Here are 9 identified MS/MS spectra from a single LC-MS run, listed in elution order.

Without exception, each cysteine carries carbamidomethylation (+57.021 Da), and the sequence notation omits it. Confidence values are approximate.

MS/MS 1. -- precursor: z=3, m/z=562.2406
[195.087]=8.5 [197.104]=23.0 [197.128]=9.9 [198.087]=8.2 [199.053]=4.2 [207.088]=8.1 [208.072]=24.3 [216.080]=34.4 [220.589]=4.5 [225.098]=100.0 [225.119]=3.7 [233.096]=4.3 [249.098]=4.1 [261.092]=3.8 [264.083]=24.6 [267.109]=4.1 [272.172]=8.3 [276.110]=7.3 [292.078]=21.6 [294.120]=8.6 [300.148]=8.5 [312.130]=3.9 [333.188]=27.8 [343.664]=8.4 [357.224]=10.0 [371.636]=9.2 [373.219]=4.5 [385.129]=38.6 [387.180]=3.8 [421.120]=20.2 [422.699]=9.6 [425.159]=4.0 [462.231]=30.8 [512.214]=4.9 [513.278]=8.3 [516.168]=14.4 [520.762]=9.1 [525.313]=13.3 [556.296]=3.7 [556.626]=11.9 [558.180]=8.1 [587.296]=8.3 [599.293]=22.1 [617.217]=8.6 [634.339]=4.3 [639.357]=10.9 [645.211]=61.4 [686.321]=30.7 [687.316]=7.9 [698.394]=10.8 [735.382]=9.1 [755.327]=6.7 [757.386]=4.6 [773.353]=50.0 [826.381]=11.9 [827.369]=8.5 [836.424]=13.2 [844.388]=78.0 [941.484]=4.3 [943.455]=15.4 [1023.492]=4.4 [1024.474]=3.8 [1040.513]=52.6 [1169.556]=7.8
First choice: SHCMEPVASSHESAR
Confidence: high
Not ruled out: none
Molecular formula: C66H105N23O25S2
Theoretical neutral mass: 1683.7093 Da
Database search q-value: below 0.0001
Source protein: Uncharacterized protein (LMXM_30_1050, E9B1Q2)
Observed mass: 1683.700 Da
Order taken from the database: S1-H2, S13-R15
Peak identities:
a2+	197.104
internal PV	197.128
b2-H2O+	207.088
b2+	225.098
internal ME-CO	233.096
internal HE-H2O	249.098
internal ME	261.092
internal CM-CO	264.083
internal HE	267.109
internal CM	292.078
internal SSH-H2O	294.120
y5++	300.148
internal SSH	312.130
y3+	333.188
y6++	343.664
b6++	371.636
b3+	385.129
y7++	387.180
internal CME	421.120
y8++	422.699
y4+	462.231
b4+	516.168
y10++	520.762
internal HCME	558.180
y5+	599.293
a5+	617.217
b5+	645.211
y6+	686.321
y7+	773.353
y8-H2O+	826.381
y8-NH3+	827.369
y8+	844.388
y9+	943.455
y10-NH3+	1023.492
y10+	1040.513
y11+	1169.556

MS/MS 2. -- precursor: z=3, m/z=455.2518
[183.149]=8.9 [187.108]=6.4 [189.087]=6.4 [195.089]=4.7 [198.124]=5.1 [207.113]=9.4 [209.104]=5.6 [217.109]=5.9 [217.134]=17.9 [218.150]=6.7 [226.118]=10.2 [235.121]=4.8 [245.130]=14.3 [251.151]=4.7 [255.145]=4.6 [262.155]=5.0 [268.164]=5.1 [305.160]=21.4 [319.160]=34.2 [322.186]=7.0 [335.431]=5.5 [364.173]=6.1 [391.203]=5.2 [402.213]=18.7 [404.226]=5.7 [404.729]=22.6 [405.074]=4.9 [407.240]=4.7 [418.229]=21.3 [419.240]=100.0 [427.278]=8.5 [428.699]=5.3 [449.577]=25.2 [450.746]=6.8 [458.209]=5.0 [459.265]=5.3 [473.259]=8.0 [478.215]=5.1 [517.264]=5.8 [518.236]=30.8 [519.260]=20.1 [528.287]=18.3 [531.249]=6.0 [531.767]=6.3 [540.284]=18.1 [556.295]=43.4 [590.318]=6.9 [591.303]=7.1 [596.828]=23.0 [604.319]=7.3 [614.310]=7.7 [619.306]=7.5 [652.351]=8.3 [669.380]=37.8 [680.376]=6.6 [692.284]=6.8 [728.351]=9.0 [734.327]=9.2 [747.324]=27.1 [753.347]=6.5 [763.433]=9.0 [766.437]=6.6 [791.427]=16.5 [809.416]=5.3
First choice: GPIRNNRHPFR
Confidence: very high
Not ruled out: none
Molecular formula: C59H94N24O14
Theoretical neutral mass: 1362.7381 Da
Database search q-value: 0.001
Source protein: Uncharacterized protein (LMXM_14_1020, E9APU7)
Observed mass: 1362.734 Da
Order taken from the database: G1-I3, R4-N6, F10-R11
Peak identities:
internal PF-CO	217.134
internal PF	245.130
b3+	268.164
y2-NH3+	305.160
y2+	322.186
y3-NH3+	402.213
b7++	404.729
b4-NH3+	407.240
y3+	419.240
parent-NH3+++	449.577
b8++	473.259
y8-NH3++	540.284
y4+	556.295
y9-NH3++	596.828
b6+	652.351
b7-NH3+	791.427
y6-NH3+	809.416

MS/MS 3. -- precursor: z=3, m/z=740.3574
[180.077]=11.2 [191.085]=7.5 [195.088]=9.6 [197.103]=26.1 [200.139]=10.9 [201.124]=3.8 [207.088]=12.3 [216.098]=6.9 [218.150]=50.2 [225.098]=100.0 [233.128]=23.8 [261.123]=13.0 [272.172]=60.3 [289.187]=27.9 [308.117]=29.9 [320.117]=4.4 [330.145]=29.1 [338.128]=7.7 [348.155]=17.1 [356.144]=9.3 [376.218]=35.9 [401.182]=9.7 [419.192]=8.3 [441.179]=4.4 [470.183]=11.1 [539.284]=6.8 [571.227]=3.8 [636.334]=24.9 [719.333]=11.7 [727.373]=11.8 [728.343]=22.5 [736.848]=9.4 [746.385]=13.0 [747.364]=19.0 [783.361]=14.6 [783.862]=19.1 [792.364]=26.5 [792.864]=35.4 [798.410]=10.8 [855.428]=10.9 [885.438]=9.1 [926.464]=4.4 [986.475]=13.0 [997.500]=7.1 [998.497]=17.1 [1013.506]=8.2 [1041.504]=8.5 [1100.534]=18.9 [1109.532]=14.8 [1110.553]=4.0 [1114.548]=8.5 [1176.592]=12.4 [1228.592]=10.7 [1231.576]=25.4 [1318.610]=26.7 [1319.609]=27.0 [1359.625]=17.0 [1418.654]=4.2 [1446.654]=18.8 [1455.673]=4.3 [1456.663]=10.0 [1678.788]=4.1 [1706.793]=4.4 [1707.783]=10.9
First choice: HSMNTSAGTRPTVDQPYSAAK
Confidence: very high
Not ruled out: none
Molecular formula: C92H147N29O33S
Theoretical neutral mass: 2218.0437 Da
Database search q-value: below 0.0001
Source protein: Uncharacterized protein (LMXM_04_0050, E9AJY9)
Observed mass: 2218.050 Da
Order taken from the database: S6-R10, P11-D14, A20-K21
Peak identities:
a2+	197.103
y2-H2O+	200.139
y2-NH3+	201.124
b2-H2O+	207.088
internal NT	216.098
y2+	218.150
b2+	225.098
internal PY-CO	233.128
internal PY	261.123
y3+	289.187
internal PYS-H2O	330.145
b3-H2O+	338.128
internal PYS	348.155
b3+	356.144
y4+	376.218
internal PYSA	419.192
b4+	470.183
y5+	539.284
b5+	571.227
y6+	636.334
b14-H2O++	719.333
b14++	728.343
y7-H2O+	746.385
y7-NH3+	747.364
b15-H2O++	783.361
b15-NH3++	783.862
b15++	792.364
b15++ M+1	792.864
y20++	1041.504
y11+	1176.592
b14+	1455.673

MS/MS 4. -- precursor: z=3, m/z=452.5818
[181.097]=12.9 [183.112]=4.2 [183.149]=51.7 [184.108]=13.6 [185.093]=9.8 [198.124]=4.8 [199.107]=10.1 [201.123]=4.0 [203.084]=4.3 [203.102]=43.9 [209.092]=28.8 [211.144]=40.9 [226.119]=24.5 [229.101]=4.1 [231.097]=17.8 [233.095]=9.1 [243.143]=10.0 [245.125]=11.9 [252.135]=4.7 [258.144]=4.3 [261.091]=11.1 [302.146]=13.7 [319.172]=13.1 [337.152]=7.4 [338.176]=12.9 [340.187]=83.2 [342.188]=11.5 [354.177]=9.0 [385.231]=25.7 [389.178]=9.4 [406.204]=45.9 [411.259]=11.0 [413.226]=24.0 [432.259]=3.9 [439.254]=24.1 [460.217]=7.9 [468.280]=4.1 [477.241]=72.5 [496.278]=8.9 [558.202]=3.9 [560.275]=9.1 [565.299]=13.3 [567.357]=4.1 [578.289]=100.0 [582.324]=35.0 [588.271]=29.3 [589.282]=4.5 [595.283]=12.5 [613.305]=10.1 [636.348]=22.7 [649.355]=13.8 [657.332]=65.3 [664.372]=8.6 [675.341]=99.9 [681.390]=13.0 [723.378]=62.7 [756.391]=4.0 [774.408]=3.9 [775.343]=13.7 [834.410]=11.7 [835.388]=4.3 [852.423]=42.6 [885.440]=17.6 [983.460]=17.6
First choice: NKPIEVPTASGSR
Confidence: very high
Not ruled out: none
Molecular formula: C57H98N18O20
Theoretical neutral mass: 1354.7205 Da
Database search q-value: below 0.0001
Source protein: Prohibitin (LMXM_34_0070, E9B5P5)
Observed mass: 1354.724 Da
Order taken from the database: N1-K2, P3-E5, G11-R13
Peak identities:
internal PT-H2O	181.097
internal PI-CO	183.149
internal PT	199.107
internal PI	211.144
b2-NH3+	226.119
b2+	243.143
y2-NH3+	245.125
y3-NH3+	302.146
y3+	319.172
y7++	338.176
internal PIE	340.187
y4-NH3+	389.178
y4+	406.204
internal PIEV	439.254
y5-NH3+	460.217
internal KPIE	468.280
y5+	477.241
y6-H2O+	560.275
b5-NH3+	565.299
y6+	578.289
b5+	582.324
y7-H2O+	657.332
b6-NH3+	664.372
y7+	675.341
b6+	681.390
y8+	774.408
y9-H2O+	885.440
Further peaks fit a co-eluting peptide: TEAAMESGFREK, charge 3, m/z 452.55; its peaks: b2+ 231.097, y3+ 432.259, y5+ 636.348, y6+ 723.378, y7+ 852.423, y8+ 983.460

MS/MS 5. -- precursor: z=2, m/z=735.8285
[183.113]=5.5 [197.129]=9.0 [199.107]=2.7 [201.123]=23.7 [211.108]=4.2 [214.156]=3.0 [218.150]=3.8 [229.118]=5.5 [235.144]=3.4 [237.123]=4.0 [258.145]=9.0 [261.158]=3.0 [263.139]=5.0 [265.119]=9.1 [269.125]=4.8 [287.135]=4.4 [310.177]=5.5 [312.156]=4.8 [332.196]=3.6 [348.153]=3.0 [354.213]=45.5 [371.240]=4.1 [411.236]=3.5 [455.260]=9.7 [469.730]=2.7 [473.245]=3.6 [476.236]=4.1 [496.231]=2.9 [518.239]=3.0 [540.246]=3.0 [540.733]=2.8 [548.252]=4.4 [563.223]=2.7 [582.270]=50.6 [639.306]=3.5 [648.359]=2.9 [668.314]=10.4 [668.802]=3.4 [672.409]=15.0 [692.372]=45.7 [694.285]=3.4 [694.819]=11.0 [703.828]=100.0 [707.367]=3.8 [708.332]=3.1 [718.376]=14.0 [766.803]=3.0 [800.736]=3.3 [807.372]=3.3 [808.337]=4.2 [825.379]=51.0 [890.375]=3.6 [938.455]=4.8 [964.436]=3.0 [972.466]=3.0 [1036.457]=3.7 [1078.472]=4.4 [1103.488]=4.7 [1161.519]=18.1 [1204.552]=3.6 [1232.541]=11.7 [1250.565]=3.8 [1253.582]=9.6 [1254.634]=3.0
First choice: EVM[Oxidation]NRQDFMER
Confidence: high
Not ruled out: none
Molecular formula: C59H95N19O21S2
Theoretical neutral mass: 1469.6391 Da
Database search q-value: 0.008
Source protein: Flagellar attachment zone protein 1 conserved domain-containing protein (LMXM_26_1960, E9AYH6)
Observed mass: 1469.642 Da
Order taken from the database: E1-V2, N4-D7, M9-R11
Peak identities:
a2+	201.123
b2-H2O+	211.108
b2+	229.118
y2-NH3+	287.135
b3-CH4SO+	312.156
a3+	348.153
y8++	548.252
y4+	582.270
parent-CH4SO++	703.828
y6-NH3+	808.337
b7-CH4SO+	825.379
y7-NH3+	964.436
b8+	1036.457
y8-NH3+	1078.472
b9-CH4SO+	1103.488
b10-CH4SO+	1232.541

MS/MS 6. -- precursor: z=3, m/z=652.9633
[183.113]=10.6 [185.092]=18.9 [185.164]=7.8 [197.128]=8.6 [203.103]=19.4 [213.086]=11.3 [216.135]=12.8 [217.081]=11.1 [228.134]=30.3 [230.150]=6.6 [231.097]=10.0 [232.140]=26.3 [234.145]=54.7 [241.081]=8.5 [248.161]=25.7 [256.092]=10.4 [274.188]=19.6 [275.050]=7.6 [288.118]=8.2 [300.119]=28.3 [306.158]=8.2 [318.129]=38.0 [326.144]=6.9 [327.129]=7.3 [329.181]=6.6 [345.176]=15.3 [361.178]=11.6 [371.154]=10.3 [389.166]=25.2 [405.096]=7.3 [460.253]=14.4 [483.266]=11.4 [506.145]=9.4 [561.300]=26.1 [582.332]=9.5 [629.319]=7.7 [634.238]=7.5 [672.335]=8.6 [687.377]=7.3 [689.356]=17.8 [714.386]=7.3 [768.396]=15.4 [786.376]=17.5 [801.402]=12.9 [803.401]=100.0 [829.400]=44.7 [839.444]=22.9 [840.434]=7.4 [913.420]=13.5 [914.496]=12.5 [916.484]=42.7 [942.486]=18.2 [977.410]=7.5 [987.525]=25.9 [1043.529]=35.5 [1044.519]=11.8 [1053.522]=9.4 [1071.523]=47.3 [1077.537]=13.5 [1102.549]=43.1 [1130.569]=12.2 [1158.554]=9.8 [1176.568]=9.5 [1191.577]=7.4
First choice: AAEEGSETEDVAADVHQAK
Confidence: high
Not ruled out: none
Molecular formula: C79H125N23O35
Theoretical neutral mass: 1955.8708 Da
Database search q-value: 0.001
Source protein: Uncharacterized protein (LMXM_05_0650, E9AKH1)
Observed mass: 1955.868 Da
Order taken from the database: A1-E9, D10-V11, A13-D14, H16-K19
Peak identities:
y3-NH3+	329.181
y4+	483.266
y5+	582.332
y7+	768.396
y8+	839.444
y10+	1053.522
Further peaks fit a co-eluting peptide: TTDAINQTVEGR, charge 2, m/z 652.83; its peaks: b2+ 203.103, y2+ 232.140, b3+ 318.129, b4+ 389.166, y4+ 460.253, y5+ 561.300, y6+ 689.356, y7+ 803.401, y8+ 916.484, y10+ 1102.549

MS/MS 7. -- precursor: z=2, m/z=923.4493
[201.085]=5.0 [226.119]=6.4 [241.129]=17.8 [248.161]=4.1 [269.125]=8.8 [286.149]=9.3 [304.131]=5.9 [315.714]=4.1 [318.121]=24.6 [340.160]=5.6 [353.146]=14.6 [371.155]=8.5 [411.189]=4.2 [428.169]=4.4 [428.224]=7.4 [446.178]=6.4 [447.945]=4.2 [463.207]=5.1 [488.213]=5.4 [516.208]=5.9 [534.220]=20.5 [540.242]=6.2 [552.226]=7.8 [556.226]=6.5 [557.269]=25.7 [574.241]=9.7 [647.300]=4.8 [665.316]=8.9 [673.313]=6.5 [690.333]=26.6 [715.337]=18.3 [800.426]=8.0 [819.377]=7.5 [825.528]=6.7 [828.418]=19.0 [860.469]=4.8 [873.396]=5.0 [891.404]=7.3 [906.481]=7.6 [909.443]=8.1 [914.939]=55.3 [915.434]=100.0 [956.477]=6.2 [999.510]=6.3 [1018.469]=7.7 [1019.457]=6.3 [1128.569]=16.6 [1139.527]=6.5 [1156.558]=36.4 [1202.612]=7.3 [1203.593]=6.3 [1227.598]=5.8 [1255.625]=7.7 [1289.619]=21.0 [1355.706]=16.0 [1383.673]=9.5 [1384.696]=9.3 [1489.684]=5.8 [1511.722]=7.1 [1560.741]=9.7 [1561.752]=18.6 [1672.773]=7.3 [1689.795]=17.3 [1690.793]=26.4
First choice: REAAESAIQAEVQQCR
Confidence: very high
Not ruled out: none
Molecular formula: C73H124N26O28S
Theoretical neutral mass: 1844.8799 Da
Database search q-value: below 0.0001
Source protein: Paraflagellar rod component par4 (LMXM_05_0040, E9AKA8)
Observed mass: 1844.884 Da
Order taken from the database: S6-A7, C15-R16
Peak identities:
internal EA	201.085
b2-NH3+	269.125
b2+	286.149
y2-NH3+	318.121
b3-NH3+	340.160
b4+	428.224
y3-NH3+	446.178
y3+	463.207
b5-NH3+	540.242
b5+	557.269
y4-NH3+	574.241
y5-NH3+	673.313
y5+	690.333
b7+	715.337
a8+	800.426
y6+	819.377
b8+	828.418
y7-NH3+	873.396
parent-NH3++	914.939
parent-NH3++ M+1	915.434
b9+	956.477
y8+	1018.469
a11+	1128.569
b11-NH3+	1139.527
b11+	1156.558
b12+	1255.625
y11+	1289.619
b13+	1383.673
y13+	1489.684
b14+	1511.722
y14+	1560.741
y15-NH3+	1672.773
y15+	1689.795
y15+ M+1	1690.793

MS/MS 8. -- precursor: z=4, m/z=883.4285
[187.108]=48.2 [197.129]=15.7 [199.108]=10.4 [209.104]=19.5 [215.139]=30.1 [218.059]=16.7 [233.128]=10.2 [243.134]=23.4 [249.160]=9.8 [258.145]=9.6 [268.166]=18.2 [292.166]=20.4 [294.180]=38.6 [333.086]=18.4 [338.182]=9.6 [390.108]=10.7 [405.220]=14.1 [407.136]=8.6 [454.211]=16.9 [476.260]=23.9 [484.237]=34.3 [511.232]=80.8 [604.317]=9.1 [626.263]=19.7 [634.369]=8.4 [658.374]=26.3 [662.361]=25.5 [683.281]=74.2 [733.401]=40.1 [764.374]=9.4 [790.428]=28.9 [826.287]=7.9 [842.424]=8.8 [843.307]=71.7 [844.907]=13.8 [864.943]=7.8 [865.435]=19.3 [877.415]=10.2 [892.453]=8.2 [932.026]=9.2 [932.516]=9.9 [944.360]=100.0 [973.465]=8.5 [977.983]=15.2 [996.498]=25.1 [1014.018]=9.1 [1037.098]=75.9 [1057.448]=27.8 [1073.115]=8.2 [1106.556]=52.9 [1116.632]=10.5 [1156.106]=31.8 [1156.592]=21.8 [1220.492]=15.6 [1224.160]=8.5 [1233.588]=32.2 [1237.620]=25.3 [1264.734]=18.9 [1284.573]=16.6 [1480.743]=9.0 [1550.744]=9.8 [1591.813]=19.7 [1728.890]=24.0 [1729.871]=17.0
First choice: SVAPVAHAGPVYSVQQHPTIGDVYLTCGDGCFK
Confidence: very high
Not ruled out: none
Molecular formula: C156H236N42O48S2
Theoretical neutral mass: 3529.6759 Da
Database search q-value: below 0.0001
Source protein: Uncharacterized protein (LMXM_27_1630, E9AZ66)
Observed mass: 3529.685 Da
Order taken from the database: S1-V2, P4-H7, P10-Q16, P18-D22, F32-K33
Peak identities:
b2+	187.108
internal PV	197.129
internal PT	199.108
internal AH	209.104
internal TI	215.139
internal CG	218.059
b3+	258.145
internal VAP	268.166
y2+	294.180
internal CGD	333.086
internal CGDG	390.108
y3+	454.211
internal PVAHA	476.260
internal PTIGD	484.237
y4+	511.232
y5+	626.263
a7+	634.369
b7+	662.361
y6+	683.281
b8+	733.401
b9+	790.428
y7-NH3+	826.287
y7+	843.307
b17++	864.943
y8+	944.360
y9+	1057.448
b22++	1106.556
b23++	1156.106
y10+	1220.492
b24++	1237.620
b16+	1591.813
b17+	1728.890

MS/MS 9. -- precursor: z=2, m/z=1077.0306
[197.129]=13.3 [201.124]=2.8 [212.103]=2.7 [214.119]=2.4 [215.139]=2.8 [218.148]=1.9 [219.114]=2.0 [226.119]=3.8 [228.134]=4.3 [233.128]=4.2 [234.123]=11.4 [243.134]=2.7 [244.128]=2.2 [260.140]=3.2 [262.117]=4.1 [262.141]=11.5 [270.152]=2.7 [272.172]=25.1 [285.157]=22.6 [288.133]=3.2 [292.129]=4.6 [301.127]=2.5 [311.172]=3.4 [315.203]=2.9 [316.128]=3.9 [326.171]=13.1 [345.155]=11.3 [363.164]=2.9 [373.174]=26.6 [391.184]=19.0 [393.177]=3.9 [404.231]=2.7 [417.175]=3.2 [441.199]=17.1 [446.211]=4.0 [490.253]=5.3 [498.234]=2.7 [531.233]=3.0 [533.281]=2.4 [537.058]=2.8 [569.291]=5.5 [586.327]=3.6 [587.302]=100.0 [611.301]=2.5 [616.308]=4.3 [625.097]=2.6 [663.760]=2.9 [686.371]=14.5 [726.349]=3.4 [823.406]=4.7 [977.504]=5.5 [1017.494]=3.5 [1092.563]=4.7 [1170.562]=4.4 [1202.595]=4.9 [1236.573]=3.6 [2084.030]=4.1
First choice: AVNFTWENLTYQVPVEDK
Confidence: high
Not ruled out: none
Molecular formula: C99H145N23O31
Theoretical neutral mass: 2152.0477 Da
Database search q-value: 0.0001
Source protein: ABC transporter (LMXM_15_0890, E9AQ88)
Observed mass: 2152.047 Da
Order taken from the database: A1-N3, F4-T5, W6-T10, Y11-Q12, D17-K18
Peak identities:
internal VP	197.129
internal VN	214.119
internal LT	215.139
internal NL	228.134
y2-H2O+	244.128
internal TW-CO	260.140
y2+	262.141
b3+	285.157
internal TW	288.133
internal YQ	292.129
internal WE	316.128
internal PVE	326.171
y3-H2O+	373.174
y3+	391.184
internal TYQ	393.177
internal PVED	441.199
y4+	490.253
b5+	533.281
y5-H2O+	569.291
y5+	587.302
y6+	686.371
y8+	977.504

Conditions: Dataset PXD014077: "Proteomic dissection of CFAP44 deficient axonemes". The sample was sourced from Leishmania mexicana MHOM/GT/2001/U1103. Promastigotes extracted with 1% octylglucoside, then 1M NaCl; flagellar skeletons purified by sucrose gradient centrifugation; FASP tryptic digestion; LC-MS/MS on Q Exactive; label-free quantitation (SINQ). Recorded for this sample: strain: MHOM/GT/2001/U1103 Cas9 T7; material: flagellar skeletons (axonemes) of promastigotes; genotype: parental (Cas9 T7); extract: detergent- and salt-insoluble flagellar skeleton fraction. Digestion enzyme: trypsin. Instrument = Q Exactive; fragmentation = HCD.